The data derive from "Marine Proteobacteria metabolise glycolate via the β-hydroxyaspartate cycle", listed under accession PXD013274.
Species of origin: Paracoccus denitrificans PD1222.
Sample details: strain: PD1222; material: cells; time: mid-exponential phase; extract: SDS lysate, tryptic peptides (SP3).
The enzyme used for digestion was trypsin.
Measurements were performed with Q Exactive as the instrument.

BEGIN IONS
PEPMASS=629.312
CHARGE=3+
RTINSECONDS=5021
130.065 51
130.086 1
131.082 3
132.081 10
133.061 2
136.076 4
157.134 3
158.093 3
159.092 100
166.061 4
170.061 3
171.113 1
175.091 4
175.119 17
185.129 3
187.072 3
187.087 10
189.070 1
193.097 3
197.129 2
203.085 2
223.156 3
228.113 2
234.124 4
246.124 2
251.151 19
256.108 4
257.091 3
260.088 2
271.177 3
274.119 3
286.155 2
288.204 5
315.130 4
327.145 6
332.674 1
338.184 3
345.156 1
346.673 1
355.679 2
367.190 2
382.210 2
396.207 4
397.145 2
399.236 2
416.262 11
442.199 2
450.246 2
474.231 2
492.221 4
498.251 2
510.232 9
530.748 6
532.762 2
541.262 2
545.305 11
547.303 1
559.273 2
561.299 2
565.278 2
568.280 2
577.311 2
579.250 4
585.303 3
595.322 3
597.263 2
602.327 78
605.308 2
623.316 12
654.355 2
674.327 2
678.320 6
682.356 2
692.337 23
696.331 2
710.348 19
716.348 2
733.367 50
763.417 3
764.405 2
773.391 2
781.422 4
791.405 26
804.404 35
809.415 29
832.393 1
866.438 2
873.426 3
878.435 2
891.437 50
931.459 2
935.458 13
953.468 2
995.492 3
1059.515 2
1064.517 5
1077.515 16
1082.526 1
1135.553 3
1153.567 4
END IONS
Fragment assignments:
| m/z | ion |
|---|---|
| 175.119 | y1 |
| 288.204 | y2 |
| 416.262 | y3 |
| 545.305 | y4 |
| 602.327 | y5 |
| 733.367 | y6 |
| 367.190 | y6++ |
| 804.404 | y7 |
| 891.437 | y8 |
| 1077.515 | y9 |
| 251.151 | b2 |
| 338.184 | b3 |
| 510.232 | b5 |
| 623.316 | b6 |
| 710.348 | b7 |
| 355.679 | b7++ |
| 809.415 | b8 |
| 995.492 | b9 |
| 498.251 | b9++ |
| 1082.526 | b10 |
| 1153.567 | b11 |
| 158.093 | y1-NH3 |
| 271.177 | y2-NH3 |
| 399.236 | y3-NH3 |
| 585.303 | y5-NH3 |
| 716.348 | y6-NH3 |
| 873.426 | y8-H2O |
| 1059.515 | y9-H2O |
| 530.748 | y9-NH3++ |
| 492.221 | b5-H2O |
| 605.308 | b6-H2O |
| 692.337 | b7-H2O |
| 346.673 | b7-H2O++ |
| 791.405 | b8-H2O |
| 396.207 | b8-H2O++ |
| 1064.517 | b10-H2O |
| 532.762 | b10-H2O++ |
| 1135.553 | b11-H2O |
| 568.280 | b11-H2O++ |
| 223.156 | a2 |
| 595.322 | a6 |
| 682.356 | a7 |
| 781.422 | a8 |
| 175.091 | internal-AM-CO |
| 187.072 | internal-GE |
| 189.070 | internal-MG |
| 203.085 | internal-AM |
| 246.124 | internal-WS-CO |
| 256.108 | internal-WS-H2O |
| 260.088 | internal-SGD |
| 274.119 | internal-WS |
| 286.155 | internal-VW |
| 315.130 | internal-GEQ |
| 327.145 | internal-WSA-H2O |
| 345.156 | internal-WSA |
| 397.145 | internal-HSGD |
| 159.092 | imm(W) |
Peptide candidates:
#1 LHSGDLSVWSAMGEQLR, probability 99%
PTMs: none
Chemical formula: C81H128N24O26S
Theoretical neutral mass: 1884.9152 Da
Explained intensity: 78%
Bond coverage: 14 of 16
Protein match: Precorrin-4 C11-methyltransferase (Pden_2540, A1B533)
Position in protein: 79-95
Organism: Paracoccus denitrificans
Neutral mass: 1884.914 Da
Order not fixed by the main ion series: L1-H2, G4-D5